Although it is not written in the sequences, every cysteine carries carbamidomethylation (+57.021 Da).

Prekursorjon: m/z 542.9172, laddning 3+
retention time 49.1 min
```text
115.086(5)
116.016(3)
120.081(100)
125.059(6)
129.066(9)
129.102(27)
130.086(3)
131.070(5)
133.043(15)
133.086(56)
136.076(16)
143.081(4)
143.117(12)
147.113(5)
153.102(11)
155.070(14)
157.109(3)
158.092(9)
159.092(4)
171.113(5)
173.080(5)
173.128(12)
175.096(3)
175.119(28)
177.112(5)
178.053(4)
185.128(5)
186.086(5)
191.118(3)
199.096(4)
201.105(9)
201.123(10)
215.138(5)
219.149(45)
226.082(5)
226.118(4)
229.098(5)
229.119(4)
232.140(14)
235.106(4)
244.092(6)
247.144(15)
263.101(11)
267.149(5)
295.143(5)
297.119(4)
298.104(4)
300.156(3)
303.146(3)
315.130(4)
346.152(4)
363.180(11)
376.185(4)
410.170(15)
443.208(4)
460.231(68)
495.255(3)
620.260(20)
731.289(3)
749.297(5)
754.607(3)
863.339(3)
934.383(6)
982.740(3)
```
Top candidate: VFFDIAANECPMGR
P(correct): 0.99
Backbone bonds with an ion: 9 of 13 | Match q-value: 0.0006 | Taxon: Xenopus laevis | Neutral mass: 1625.730 Da
Marked peaks: 115.086 = internal AA-CO; 120.081 = F immonium; 133.043 = C(cam) immonium; 143.081 = internal AA; 157.109 = y1-H2O; 158.092 = y1-NH3; 175.119 = y1; 185.128 = internal IA; 186.086 = internal AN; 201.105 = internal PM-CO; 201.123 = internal DI-CO; 219.149 = a2; 226.082 = internal NE-H2O; 229.098 = internal PM; 229.119 = internal DI; 232.140 = y2; 235.106 = internal FD-CO; 244.092 = internal NE; 247.144 = b2; 263.101 = internal FD; 267.149 = internal FF-CO; 295.143 = internal FF; 297.119 = internal ANE-H2O; 300.156 = internal DIA; 315.130 = internal ANE; 346.152 = y3-NH3; 363.180 = y3; 376.185 = internal FDI; 410.170 = internal FFD; 443.208 = y4-NH3; 460.231 = y4; 620.260 = y5; 731.289 = y6-H2O; 749.297 = y6; 863.339 = y7; 934.383 = y8

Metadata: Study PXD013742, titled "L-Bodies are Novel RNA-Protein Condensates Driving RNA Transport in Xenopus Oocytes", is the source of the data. Sample origin: Xenopus laevis. Formaldehyde cross-linked oocyte lysate, Sephacryl S400 size-exclusion, immunoprecipitation of void fractions, tryptic digestion, C18 Sep-Pak desalting; 90 min reversed-phase C18 gradient on Agilent 1200 HPLC with Q Exactive Plus. Recorded for this sample: material: oocyte lysate, cross-linked, size-exclusion void-volume fractions; time: stage II oocyte. The protease here was trypsin.